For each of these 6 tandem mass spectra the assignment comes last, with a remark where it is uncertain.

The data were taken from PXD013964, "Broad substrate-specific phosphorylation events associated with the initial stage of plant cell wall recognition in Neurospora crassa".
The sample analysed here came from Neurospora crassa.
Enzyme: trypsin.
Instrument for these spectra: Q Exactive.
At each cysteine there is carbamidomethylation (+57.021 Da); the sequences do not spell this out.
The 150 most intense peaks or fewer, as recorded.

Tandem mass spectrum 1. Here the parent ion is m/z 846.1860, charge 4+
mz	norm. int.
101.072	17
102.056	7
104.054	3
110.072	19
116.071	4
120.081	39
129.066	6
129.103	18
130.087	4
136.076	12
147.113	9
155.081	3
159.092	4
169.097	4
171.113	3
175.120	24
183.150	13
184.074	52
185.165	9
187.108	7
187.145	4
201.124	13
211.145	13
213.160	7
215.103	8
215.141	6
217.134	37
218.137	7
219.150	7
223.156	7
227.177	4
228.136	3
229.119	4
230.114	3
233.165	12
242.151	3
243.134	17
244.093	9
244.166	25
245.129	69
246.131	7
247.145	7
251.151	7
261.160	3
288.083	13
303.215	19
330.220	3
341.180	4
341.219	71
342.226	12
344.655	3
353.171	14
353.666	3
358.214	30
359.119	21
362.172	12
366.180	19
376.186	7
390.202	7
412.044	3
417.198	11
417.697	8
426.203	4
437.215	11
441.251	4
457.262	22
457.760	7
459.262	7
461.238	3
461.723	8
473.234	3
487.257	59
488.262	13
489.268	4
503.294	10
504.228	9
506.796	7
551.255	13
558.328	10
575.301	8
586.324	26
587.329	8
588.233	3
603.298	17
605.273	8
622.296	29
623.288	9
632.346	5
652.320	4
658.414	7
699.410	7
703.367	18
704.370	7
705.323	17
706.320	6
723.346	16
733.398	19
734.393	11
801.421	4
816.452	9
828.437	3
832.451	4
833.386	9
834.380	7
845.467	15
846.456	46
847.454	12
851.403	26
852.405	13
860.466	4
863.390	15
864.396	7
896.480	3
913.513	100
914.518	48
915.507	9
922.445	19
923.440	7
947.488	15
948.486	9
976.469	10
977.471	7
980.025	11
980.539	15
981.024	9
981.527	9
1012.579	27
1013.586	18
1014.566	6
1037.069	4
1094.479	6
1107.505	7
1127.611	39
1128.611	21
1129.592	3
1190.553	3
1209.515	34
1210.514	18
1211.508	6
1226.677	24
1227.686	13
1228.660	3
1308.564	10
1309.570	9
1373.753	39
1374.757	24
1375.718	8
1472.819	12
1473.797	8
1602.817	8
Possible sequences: {"DLHANATQAGDDVLPFIEVFVDVPLAEAEKR picked at isotope +2": "99%"}
Backbone bonds with an ion: 26 of 30; Protein match: Adenylyl-sulfate kinase (NCU09896, Q7S203); Protein's organism: Neurospora crassa
Explained peaks: 913.513: y8 | 245.129: PF internal | 487.257: PFIE internal | 914.518: y8 isotope | 1373.753: y12 | 120.081: Imm-F | 1127.611: y10 | 217.134: PF-CO internal | 1209.515: b12 | 358.214: LPF internal | 622.296: b6 | 1012.579: y9 | 851.403: b8 | 586.324: PFIEV internal | 1226.677: y11 | 175.120: y1 | 1374.757: y12 isotope | 457.262: y8++ | 359.119: AGDD internal | 1128.611: y10 isotope | 922.445: b9 | 110.072: Imm-H | 366.180: b3 | 733.398: PFIEVF internal | 303.215: y2 | 1210.514: b12 isotope | 1013.586: y9 isotope | 703.367: y6 | 101.072: Imm-Q | 705.323: b7-H2O | 243.134: IE internal | 723.346: b7 | 353.171: b7-H2O++ | 288.083: GDD internal | 551.255: b5 | 183.150: LP-CO internal | 852.405: b8 isotope | 201.124: a2 | 1227.686: y11 isotope | 211.145: LP internal | 488.262: PFIE internal isotope | 233.165: FI-CO internal | 1472.819: y13 | 362.172: b7++ | 437.215: b4 | 417.198: b8-H2O++ | 980.025: y17++ | 503.294: y4 | 1308.564: b13 | 185.165: VL-CO internal | 816.452: y7 | 833.386: b16++ | 1309.570: b13 isotope | 244.093: AGD internal | 417.697: b8-H2O++ isotope | 587.329: PFIEV internal isotope | 215.103: DV internal | 461.723: b9++ | 605.273: b6-NH3 | 704.370: y6 isotope | 247.145: VF internal | 187.108: DV-CO internal | 457.760: y8++ isotope | 246.131: PF internal isotope | 376.186: EVF internal | 390.202: FIE internal | 219.150: VF-CO internal | 251.151: LH internal | 218.137: PF-CO internal isotope | 213.160: VL internal | 506.796: y9++ | 102.056: Imm-E | 223.156: LH-CO internal | 923.440: b9 isotope | 1211.508: b12 2nd isotope | 1094.479: b11 | 129.066: AG internal | 706.320: b7-H2O isotope | 215.141: IE-CO internal | 632.346: y5 | 229.119: b2 | 426.203: b8++ | 489.268: PFIE internal 2nd isotope | 801.421: y14++ | 230.114: TQ internal | 896.480: y8-NH3 | 353.666: b7-NH3++ | 261.160: FI internal | 461.238: VFVD internal

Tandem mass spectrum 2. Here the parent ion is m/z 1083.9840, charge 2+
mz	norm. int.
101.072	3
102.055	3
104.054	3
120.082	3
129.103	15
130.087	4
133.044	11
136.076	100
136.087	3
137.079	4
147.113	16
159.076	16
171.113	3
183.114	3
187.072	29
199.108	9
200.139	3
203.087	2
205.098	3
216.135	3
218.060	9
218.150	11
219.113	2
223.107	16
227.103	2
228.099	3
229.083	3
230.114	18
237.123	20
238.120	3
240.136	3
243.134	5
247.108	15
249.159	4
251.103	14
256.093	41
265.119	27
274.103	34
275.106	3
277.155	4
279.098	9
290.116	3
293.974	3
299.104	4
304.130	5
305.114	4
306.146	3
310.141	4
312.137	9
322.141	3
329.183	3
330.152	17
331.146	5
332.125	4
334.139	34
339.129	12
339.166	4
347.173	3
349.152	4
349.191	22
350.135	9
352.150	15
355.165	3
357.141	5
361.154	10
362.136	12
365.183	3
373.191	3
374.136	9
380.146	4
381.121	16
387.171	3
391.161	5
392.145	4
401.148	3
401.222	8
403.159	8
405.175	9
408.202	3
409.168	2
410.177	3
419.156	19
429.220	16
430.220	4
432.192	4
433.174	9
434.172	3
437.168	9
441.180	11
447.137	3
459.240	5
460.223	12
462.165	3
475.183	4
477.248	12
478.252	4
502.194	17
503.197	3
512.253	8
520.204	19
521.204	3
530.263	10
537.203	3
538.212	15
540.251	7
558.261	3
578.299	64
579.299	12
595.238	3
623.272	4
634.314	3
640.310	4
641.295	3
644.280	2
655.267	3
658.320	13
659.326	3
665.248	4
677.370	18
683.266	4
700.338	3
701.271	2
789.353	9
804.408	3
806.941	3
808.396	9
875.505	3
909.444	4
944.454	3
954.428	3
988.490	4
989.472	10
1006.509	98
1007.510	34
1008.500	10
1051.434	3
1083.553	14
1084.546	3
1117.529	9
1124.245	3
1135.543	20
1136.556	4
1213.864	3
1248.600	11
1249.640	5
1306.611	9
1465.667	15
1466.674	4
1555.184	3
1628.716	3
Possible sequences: {"DASYTYGCLEPTMVTQMAK picked at isotope +1": "99%"}
Backbone bonds with an ion: 15 of 18; Protein match: Isocitrate lyase (acu-3, P28299); Protein's organism: Neurospora crassa
Explained peaks: 136.076: Imm-Y | 1006.509: y9 | 578.299: y5 | 256.093: b3-H2O | 334.139: SYT-H2O internal | 1007.510: y9 isotope | 274.103: b3 | 187.072: b2 | 265.119: YT internal | 349.191: y3 | 237.123: YT-CO internal | 1135.543: y10 | 419.156: b4-H2O | 520.204: b5-H2O | 230.114: TQ internal | 677.370: y6 | 147.113: y1 | 159.076: a2 | 223.107: SY-CO internal | 381.121: YGC internal | 352.150: SYT internal | 129.103: y1-H2O | 247.108: YT-H2O internal | 538.212: b5 | 1465.667: y13 | 251.103: SY internal | 658.320: PTMVTQ internal | 460.223: y4-NH3 | 477.248: y4 | 579.299: y5 isotope | 133.044: Imm-C(cam) | 218.150: y2 | 361.154: TQM internal | 989.472: y9-NH3 | 530.263: PTMVT internal | 1117.529: y10-H2O | 218.060: GC internal | 199.108: PT internal | 808.396: y7 | 437.168: b4 | 459.240: y4-H2O | 243.134: LE internal | 304.130: ASY-H2O internal | 331.146: GCL internal | 432.192: TQMA internal | 683.266: b6-H2O | 1466.674: y13 isotope | 130.087: y1-NH3 | 137.079: Imm-Y isotope | 988.490: y9-H2O | 478.252: y4 isotope | 909.444: y8 | 1136.556: y10 isotope | 1628.716: y14 | 200.139: y2-H2O | 521.204: b5-H2O isotope | 101.072: Imm-Q | 171.113: PT-CO internal | 659.326: PTMVTQ internal isotope | 275.106: b3 isotope | 322.141: ASY internal | 329.183: VTQ internal | 102.055: Imm-E | 104.054: Imm-M | 701.271: b6 | 227.103: EP internal

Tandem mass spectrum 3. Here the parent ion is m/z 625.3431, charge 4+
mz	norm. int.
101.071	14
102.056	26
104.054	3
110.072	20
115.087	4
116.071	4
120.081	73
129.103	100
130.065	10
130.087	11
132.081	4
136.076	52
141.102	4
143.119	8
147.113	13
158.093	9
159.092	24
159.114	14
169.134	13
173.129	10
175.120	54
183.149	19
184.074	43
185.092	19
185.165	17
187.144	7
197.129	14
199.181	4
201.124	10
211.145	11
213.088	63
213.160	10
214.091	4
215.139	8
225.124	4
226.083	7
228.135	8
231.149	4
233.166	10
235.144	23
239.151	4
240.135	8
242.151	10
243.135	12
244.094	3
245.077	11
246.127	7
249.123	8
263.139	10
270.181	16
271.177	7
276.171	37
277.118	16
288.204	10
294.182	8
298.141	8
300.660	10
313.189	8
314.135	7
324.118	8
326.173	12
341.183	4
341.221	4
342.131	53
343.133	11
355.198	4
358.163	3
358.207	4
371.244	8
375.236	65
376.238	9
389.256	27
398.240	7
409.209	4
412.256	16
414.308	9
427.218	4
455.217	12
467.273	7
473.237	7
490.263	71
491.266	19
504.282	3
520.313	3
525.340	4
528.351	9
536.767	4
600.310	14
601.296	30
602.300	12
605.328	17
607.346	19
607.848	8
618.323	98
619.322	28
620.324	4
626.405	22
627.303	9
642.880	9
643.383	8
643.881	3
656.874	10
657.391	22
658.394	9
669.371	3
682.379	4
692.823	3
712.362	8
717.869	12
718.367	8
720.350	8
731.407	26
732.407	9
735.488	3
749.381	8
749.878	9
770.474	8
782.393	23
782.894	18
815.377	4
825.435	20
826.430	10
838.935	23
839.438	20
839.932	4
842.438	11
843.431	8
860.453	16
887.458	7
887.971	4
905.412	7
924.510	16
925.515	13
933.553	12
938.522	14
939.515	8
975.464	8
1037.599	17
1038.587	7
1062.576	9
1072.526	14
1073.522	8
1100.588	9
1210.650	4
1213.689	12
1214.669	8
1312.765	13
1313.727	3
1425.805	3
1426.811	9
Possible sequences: {"FKLPEKDLELVLPDELQDSLR picked at isotope +1": "99%"}
Backbone bonds with an ion: 14 of 20; Protein match: Ribosome biogenesis protein NOP53 (NCU05233, Q7S8H5); Protein's organism: Neurospora crassa
Explained peaks: 618.323: y5 | 120.081: Imm-F | 490.263: y4 | 375.236: y3 | 175.120: y1 | 342.131: PDE internal | 276.171: b2 | 601.296: y5-NH3 | 619.322: y5 isotope | 389.256: b3 | 731.407: y6 | 102.056: Imm-E | 235.144: b4-NH3++ | 607.346: b10++ | 491.266: y4 isotope | 860.453: y7 | 600.310: y5-H2O | 101.071: Imm-Q | 1072.526: y9 | 1312.765: b11 | 326.173: LPD internal | 455.217: LPDE internal | 602.300: y5-NH3 isotope | 1213.689: b10 | 343.133: PDE internal isotope | 842.438: y7-H2O | 656.874: b11++ | 300.660: y5-H2O++ | 288.204: y2 | 376.238: y3 isotope | 158.093: y1-NH3 | 1100.588: b9 | 732.407: y6 isotope | 607.848: b10++ isotope | 975.464: y8 | 843.431: y7-NH3 | 1073.522: y9 isotope | 371.244: b3-H2O | 324.118: PDE-H2O internal | 271.177: y2-NH3 | 473.237: y4-NH3 | 355.198: PEK internal | 536.767: y9++ | 620.324: y5 2nd isotope | 358.207: y3-NH3 | 358.163: DLE internal

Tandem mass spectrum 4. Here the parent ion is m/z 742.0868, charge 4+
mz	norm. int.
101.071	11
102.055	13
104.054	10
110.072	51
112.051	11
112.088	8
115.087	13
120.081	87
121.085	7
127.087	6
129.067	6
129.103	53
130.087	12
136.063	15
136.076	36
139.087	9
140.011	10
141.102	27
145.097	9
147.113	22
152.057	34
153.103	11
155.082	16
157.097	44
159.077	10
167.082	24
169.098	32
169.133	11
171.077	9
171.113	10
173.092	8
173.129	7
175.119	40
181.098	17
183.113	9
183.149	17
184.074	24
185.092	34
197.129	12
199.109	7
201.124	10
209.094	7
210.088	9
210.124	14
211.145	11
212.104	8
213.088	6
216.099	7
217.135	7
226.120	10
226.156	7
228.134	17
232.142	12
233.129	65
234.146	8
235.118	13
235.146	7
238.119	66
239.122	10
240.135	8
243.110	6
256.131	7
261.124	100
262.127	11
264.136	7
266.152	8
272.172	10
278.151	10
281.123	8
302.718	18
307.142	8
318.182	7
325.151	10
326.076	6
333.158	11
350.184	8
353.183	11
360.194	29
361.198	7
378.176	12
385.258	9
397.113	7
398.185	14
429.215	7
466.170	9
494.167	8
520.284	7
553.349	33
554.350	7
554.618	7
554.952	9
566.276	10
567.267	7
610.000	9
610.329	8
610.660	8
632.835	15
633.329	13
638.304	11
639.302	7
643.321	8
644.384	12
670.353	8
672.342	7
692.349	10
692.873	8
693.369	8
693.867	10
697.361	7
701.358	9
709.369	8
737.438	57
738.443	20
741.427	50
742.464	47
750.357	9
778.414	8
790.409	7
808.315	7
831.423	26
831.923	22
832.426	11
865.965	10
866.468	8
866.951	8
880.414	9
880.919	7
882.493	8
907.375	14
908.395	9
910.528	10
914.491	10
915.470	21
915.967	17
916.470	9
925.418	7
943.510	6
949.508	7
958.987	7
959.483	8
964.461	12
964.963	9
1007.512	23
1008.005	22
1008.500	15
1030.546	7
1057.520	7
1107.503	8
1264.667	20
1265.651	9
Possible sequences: {"ASS(ph)PAPYVPSPAPYHPHSHS(ph)PSPAPLR picked at isotope +1": "65%", "ASS(ph)PAPYVPSPAPYHPHS(ph)HSPSPAPLR picked at isotope +1": "30%"}
Protein match: SH3 domain-containing protein (NCU04095, V5ILW9); Protein's organism: Neurospora crassa
Explained peaks, assuming the first: 238.119: SPA-H2O internal | 737.438: y7 | 110.072: Imm-H | 175.119: y1 | 136.076: Imm-Y | 553.349: y5 | 360.194: PYV internal | 831.423: y15-H3PO4++ | 1007.512: y19-H3PO4++ | 831.923: y15-H3PO4++ isotope | 1008.005: y19-H3PO4++ isotope | 915.470: y17-H3PO4++ | 738.443: y7 isotope | 1264.667: y12-H3PO4 | 915.967: y17-H3PO4++ isotope | 1008.500: y19-H3PO4++ 2nd isotope | 632.835: y12-H3PO4++ | 398.185: PYH internal | 964.461: y17++ | 832.426: y15-H3PO4++ 2nd isotope | 353.183: PSPA internal | 325.151: b4-H3PO4 | 566.276: PAPYH internal | 159.077: b2 | 239.122: SPA-H2O internal isotope | 750.357: y13++ | 466.170: a5 | 916.470: y17-H3PO4++ 2nd isotope | 880.414: y15++ | 701.358: y13-H3PO4++ | 964.963: y17++ isotope | 385.258: y3 | 866.951: y16-H3PO4++ | 112.088: Imm-R-NH3 | 266.152: PAP internal | 959.483: y18-H3PO4++ isotope | 494.167: b5 | 256.131: SPA internal | 880.919: y15++ isotope | 429.215: PAPY internal | 554.350: y5 isotope | 1030.546: y10-H3PO4 | 361.198: PYV internal isotope | 958.987: y18-H3PO4++ | 326.076: b3 | 943.510: y9-H3PO4

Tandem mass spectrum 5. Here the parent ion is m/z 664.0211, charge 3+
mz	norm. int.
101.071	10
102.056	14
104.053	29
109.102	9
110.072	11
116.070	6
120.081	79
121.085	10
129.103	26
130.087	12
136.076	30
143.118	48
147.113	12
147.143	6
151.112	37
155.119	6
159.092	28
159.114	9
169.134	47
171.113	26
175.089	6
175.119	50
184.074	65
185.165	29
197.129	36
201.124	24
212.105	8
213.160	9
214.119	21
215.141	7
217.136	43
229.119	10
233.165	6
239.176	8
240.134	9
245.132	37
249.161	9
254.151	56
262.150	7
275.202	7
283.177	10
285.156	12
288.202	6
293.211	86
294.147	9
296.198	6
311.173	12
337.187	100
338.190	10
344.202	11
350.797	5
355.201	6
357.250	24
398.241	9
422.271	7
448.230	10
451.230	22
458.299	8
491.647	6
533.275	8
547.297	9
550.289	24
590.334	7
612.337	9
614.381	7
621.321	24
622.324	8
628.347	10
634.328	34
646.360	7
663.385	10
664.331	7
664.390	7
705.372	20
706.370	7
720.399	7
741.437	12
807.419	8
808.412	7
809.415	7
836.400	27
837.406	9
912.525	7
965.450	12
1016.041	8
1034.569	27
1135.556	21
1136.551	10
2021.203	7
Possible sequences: {"MLVIGGGIIGLEMASVWSR picked at isotope +1": "99%"}
Backbone bonds with an ion: 13 of 18; Protein match: Dihydrolipoyl dehydrogenase (NCU02407, Q7S477); Protein's organism: Neurospora crassa
Explained peaks: 175.119: y1 | 217.136: a2 | 245.132: b2 | 634.328: y5 | 104.053: Imm-M | 159.092: Imm-W | 836.400: y7 | 1135.556: y10 | 705.372: y6 | 102.056: Imm-E | 965.450: y8 | 741.437: b8 | 285.156: IGGG internal | 344.202: b3 | 628.347: b7 | 1136.551: y10 isotope | 448.230: y3 | 547.297: y4 | 837.406: y7 isotope | 262.150: y2 | 706.370: y6 isotope

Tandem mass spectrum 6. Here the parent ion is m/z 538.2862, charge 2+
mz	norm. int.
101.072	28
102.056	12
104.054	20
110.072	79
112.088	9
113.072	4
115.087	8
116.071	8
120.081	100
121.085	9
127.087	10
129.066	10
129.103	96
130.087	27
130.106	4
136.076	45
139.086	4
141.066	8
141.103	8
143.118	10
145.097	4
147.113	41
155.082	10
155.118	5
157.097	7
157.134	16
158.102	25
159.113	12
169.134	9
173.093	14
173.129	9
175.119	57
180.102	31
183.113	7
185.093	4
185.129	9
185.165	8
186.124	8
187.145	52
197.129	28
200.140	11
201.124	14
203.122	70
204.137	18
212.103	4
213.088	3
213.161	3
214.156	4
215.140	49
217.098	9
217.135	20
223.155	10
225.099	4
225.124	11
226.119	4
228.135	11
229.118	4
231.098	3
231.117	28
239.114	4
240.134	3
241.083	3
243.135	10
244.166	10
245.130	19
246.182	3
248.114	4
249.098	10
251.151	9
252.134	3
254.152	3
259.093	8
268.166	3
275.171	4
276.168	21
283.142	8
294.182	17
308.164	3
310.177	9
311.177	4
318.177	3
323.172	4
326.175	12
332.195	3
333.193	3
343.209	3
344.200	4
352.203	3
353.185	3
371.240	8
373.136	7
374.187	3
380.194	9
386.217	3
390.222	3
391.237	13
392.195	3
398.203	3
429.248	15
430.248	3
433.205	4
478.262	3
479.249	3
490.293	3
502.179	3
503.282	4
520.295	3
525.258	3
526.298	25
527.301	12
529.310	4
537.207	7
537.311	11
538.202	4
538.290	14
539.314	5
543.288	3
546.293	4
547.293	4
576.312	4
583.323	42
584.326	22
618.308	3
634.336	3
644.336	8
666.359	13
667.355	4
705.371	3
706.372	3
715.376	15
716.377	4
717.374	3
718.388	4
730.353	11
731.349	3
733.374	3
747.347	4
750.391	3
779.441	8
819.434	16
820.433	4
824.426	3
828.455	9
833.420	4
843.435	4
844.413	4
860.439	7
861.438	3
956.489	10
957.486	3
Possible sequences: {"MVLM(ox)GPPGAGK picked at isotope +2": "90%"}
Backbone bonds with an ion: 9 of 10; Protein match: Adenylate kinase (adk-1, Q9HE76); Protein's organism: Neurospora crassa
Explained peaks: 129.103: y1-H2O | 203.122: a2 | 583.323: y7 | 147.113: y1 | 231.117: b2 | 130.087: y1-NH3 | 526.298: y6 | 584.326: y7 isotope | 104.054: Imm-M | 204.137: y2 | 429.248: y5 | 666.359: y8-CH4SO | 527.301: y6 isotope | 730.353: y8 | 380.194: PPGAG internal | 779.441: y9-CH4SO | 283.142: PGAG internal | 186.124: y2-H2O | 226.119: PGA internal | 130.106: y1-H2O isotope | 323.172: PPGA internal | 843.435: y9 | 344.200: b3 | 275.171: y3 | 332.195: y4 | 252.134: GPP internal | 430.248: y5 isotope